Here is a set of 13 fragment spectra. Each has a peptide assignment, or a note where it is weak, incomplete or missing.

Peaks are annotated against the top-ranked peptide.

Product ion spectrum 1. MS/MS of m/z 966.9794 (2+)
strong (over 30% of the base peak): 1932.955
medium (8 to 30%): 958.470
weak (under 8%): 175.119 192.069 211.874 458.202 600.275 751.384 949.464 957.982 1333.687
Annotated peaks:
175.119 y1
458.202 y4-NH3
600.275 b5
751.384 y6
957.982 parent-H2O++
958.470 parent-NH3++
1333.687 y12
1932.955 parent
Putative IDs:
* QAREDIQNGAVYINGER | 0.60
* other | 0.40

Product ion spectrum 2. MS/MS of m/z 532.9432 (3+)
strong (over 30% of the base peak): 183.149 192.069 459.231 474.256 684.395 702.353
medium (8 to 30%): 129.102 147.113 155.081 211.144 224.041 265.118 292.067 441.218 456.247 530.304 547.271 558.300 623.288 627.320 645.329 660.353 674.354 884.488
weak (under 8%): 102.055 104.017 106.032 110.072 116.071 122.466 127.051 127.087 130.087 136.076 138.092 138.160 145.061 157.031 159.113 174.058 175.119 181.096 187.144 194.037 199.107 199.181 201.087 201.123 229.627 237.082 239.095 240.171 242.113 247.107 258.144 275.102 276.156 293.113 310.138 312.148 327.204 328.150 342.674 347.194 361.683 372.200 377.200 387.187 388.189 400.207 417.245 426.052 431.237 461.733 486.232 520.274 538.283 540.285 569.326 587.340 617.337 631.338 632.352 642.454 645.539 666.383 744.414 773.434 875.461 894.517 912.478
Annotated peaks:
102.055 a1
110.072 H immonium
175.119 y1
312.148 b5++
361.683 b6++
417.245 y3
486.232 b4
623.288 b5
631.338 y5
744.414 y6
875.461 y7
Putative IDs:
* ERAEHVMLVDLER | 0.85
* other | 0.15

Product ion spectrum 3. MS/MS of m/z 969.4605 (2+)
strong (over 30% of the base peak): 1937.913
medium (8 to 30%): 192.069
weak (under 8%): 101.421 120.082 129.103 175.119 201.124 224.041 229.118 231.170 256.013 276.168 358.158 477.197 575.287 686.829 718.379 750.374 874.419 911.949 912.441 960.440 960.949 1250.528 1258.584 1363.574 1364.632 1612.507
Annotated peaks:
120.082 F immonium
175.119 y1
201.124 a2
229.118 b2
358.158 b3
575.287 y6
911.949 y18++
960.440 parent-H2O++
960.949 parent-NH3++
1250.528 b12
1258.584 y13-NH3
1937.913 parent
Putative IDs:
* DLEFGTGGMRGEIGAGTNR | 0.90

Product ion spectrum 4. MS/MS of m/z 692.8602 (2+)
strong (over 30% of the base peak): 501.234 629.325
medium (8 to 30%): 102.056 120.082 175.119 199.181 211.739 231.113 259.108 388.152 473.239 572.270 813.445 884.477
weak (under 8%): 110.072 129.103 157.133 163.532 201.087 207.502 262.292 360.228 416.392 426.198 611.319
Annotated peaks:
102.056 E immonium
120.082 F immonium
129.103 y1-H2O
231.113 a2
259.108 b2
360.228 y4
388.152 b3
426.198 internal PGDGV
473.239 a4
501.234 b4
572.270 b5
611.319 y7-H2O
629.325 y7
813.445 y9
884.477 y10
Putative IDs:
* [-17.0265]-QFEIAAIPGDGVGK | 0.90

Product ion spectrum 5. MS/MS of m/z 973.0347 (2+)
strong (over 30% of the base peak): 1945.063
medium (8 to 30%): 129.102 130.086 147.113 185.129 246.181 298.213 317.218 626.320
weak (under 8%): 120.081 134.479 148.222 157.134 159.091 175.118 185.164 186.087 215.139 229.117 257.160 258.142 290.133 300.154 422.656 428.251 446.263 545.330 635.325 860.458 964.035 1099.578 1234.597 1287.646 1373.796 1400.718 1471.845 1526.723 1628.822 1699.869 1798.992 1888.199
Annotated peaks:
129.102 y1-H2O
130.086 y1-NH3
147.113 y1
215.139 a2
246.181 y2
300.154 internal VEA
317.218 y3
428.251 y4-H2O
446.263 y4
545.330 y5
635.325 b12-H2O++
964.035 parent-H2O++
1099.578 b10
1287.646 b12
1400.718 b13
1628.822 b15
1699.869 b16
1798.992 y17-NH3
1945.063 parent
Putative IDs:
* EISNALRDTVSTIVEAVK | 0.90

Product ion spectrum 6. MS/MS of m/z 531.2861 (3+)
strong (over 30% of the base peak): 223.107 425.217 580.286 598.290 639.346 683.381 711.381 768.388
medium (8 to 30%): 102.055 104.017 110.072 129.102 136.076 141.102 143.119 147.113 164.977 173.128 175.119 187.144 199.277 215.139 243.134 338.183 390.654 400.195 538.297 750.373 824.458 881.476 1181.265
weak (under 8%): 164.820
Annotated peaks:
102.055 E immonium
136.076 Y immonium
175.119 y1
187.144 internal TL-CO
215.139 internal TL
243.134 internal IE
338.183 y2
400.195 b4
425.217 y3
538.297 y4
580.286 b6-H2O
598.290 b6
639.346 y5
683.381 a7
711.381 b7
750.373 y6-H2O
768.388 y6
824.458 b8
881.476 y7
Putative IDs:
* RGEGPTLIETISYR | 0.99

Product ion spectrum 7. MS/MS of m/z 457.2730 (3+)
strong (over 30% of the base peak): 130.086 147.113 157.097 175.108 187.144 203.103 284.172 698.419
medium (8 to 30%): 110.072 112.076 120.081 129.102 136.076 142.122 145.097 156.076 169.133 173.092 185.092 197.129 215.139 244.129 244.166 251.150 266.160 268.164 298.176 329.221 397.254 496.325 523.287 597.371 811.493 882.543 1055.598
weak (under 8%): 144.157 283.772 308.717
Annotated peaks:
110.072 H immonium
129.102 y1-H2O
130.086 y1-NH3
145.097 internal TA-CO
147.113 y1
173.092 internal TA
175.108 a2
185.092 b2-H2O
187.144 internal TL-CO
197.129 internal TL-H2O
203.103 b2
215.139 internal TL
244.129 internal TAA
251.150 internal LH
266.160 y2-H2O
284.172 y2
298.176 b3-H2O
397.254 y3
496.325 y4
597.371 y5
698.419 y6
882.543 y8
Putative IDs:
* TTLTAAITTVLHK | 0.99

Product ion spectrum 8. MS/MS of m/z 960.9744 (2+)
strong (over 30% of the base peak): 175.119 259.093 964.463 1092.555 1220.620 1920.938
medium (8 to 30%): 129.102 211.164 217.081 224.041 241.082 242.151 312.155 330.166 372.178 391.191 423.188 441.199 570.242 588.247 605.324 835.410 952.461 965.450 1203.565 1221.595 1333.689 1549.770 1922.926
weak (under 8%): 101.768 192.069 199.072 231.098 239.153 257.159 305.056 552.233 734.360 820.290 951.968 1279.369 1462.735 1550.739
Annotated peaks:
175.119 y1
199.072 internal SE-H2O
217.081 internal SE
231.098 a2
241.082 b2-H2O
242.151 internal LQ
257.159 internal QK
259.093 b2
312.155 internal EIS-H2O
330.166 internal EIS
372.178 b3
391.191 y3
441.199 b4-H2O
570.242 b5-H2O
588.247 b5
605.324 y5
734.360 y6
835.410 y7
951.968 parent-H2O++
952.461 parent-NH3++
964.463 y8
1092.555 y9
1203.565 y10-NH3
1220.620 y10
1333.689 y11
1462.735 y12
1549.770 y13
1920.938 parent
Putative IDs:
* EEISELQKETETLSER | 0.99

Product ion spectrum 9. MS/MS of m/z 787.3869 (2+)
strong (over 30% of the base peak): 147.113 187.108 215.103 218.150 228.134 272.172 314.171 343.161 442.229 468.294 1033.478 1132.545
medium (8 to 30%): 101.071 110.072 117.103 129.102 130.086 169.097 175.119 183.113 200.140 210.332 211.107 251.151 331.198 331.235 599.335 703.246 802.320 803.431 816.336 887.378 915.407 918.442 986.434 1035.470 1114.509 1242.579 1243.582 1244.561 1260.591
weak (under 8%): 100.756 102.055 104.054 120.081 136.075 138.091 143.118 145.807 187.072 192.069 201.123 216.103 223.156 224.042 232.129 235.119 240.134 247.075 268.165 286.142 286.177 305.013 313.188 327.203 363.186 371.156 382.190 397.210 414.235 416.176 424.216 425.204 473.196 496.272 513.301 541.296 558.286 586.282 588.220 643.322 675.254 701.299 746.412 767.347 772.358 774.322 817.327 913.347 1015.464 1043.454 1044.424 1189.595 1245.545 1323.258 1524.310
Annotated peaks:
101.071 Q immonium
104.054 M immonium
110.072 H immonium
120.081 F immonium
129.102 y1-H2O
130.086 y1-NH3
147.113 y1
187.108 a2
200.140 y2-H2O
201.123 y2-NH3
215.103 b2
216.103 b2 isotope
218.150 y2
223.156 internal HI-CO
228.134 internal VQ
251.151 internal HI
286.177 a3
314.171 b3
327.203 internal VQV
331.235 y3
343.161 internal DVQ
382.190 internal MHI
414.235 a4
416.176 internal FMH
424.216 b4-H2O
425.204 b4-NH3
442.229 b4
468.294 y4
473.196 internal GFMH
513.301 a5
541.296 b5
599.335 y5
746.412 y6
803.431 y7
918.442 y8
1015.464 y9-H2O
1033.478 y9
1132.545 y10
1242.579 y11-H2O
1243.582 y11-NH3
1260.591 y11
Putative IDs:
* VDVQVDDGFMHIAK | 0.99

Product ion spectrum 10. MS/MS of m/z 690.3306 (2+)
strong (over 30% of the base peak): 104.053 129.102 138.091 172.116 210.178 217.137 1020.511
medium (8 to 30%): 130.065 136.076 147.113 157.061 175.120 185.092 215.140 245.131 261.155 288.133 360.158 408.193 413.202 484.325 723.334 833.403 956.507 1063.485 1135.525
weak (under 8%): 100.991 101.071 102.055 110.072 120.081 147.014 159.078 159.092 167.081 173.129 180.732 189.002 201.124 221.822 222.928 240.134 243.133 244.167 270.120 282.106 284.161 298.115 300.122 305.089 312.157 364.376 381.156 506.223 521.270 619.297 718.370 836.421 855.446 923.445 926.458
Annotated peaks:
104.053 M immonium
129.102 y1-H2O
147.113 y1
217.137 a2
245.131 b2
261.155 y2
360.158 b3
408.193 y3
413.202 internal LDPS
521.270 y4
723.334 y6
836.421 y7
923.445 y8
956.507 y9-CH4SO
1020.511 y9
1135.525 y10
Putative IDs:
* MLDPSIDSLM[+15.9949]NK | 0.99

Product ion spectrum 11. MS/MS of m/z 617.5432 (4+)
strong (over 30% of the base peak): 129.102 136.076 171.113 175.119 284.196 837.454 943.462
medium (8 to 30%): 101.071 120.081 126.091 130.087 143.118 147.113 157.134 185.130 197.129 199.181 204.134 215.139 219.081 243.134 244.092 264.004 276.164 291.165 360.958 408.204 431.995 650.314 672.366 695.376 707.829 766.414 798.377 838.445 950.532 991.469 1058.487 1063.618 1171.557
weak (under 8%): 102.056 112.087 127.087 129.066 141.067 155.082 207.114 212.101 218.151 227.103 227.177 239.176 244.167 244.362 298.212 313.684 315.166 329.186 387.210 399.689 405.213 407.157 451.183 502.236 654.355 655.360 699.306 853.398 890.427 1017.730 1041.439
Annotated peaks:
101.071 Q immonium
102.056 E immonium
112.087 R-NH3 immonium
126.091 K(ac)-NH3 immonium
136.076 Y immonium
143.118 K(ac) immonium
175.119 y1
244.092 internal DGA
315.166 internal SGK[+42.0106]
399.689 y6-NH3++
407.157 internal YDQ
408.204 y6++
650.314 y11++
654.355 b7-H2O
672.366 b7
699.306 y12-NH3++
707.829 y12++
798.377 y6-NH3
890.427 b9
943.462 y8
1041.439 y9-NH3
1058.487 y9
1171.557 y10
Putative IDs:
* KSGK[+42.0106]GTAM[+15.9949]AYDQIDGAPEERER | 0.60
* [+42.0106]-KSGKGTAM[+15.9949]AYDQIDGAPEERER | 0.15
* K[+42.0106]SGKGTAM[+15.9949]AYDQIDGAPEERER | 0.10
Positional isomers that this scan does not fully resolve.

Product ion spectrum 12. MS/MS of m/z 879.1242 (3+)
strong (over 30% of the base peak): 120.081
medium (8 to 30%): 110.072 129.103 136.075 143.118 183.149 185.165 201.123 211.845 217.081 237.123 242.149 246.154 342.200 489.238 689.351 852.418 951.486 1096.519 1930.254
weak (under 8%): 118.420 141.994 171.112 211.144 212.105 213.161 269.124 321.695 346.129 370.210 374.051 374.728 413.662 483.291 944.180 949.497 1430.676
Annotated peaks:
136.075 Y immonium
143.118 a2
171.112 b2
242.149 b3
246.154 y2
689.351 y7
852.418 y8
951.486 y9
Putative IDs:
* AVAVGITGVQVDGM[+15.9949]DALAVYAATAEAR | 0.60
* other | 0.40

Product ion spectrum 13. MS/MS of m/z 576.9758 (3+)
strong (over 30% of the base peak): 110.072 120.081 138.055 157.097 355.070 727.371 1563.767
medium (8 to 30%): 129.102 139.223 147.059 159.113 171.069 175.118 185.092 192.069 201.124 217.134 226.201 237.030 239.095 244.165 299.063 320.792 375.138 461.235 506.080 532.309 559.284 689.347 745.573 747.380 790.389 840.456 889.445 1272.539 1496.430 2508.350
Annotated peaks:
129.102 y1-H2O
201.124 a2
461.235 y5
689.347 y7
727.371 b6
747.380 b14-H2O++
790.389 y8
840.456 b7
889.445 y9
Putative IDs:
* DLRDQVIVTIDGADAK | 0.90

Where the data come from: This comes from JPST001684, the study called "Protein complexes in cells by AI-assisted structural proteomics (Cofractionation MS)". The sample analysed here came from Bacillus subtilis subsp. subtilis str. 168. enzyme=trypsin. The mass spectrometer was Q Exactive.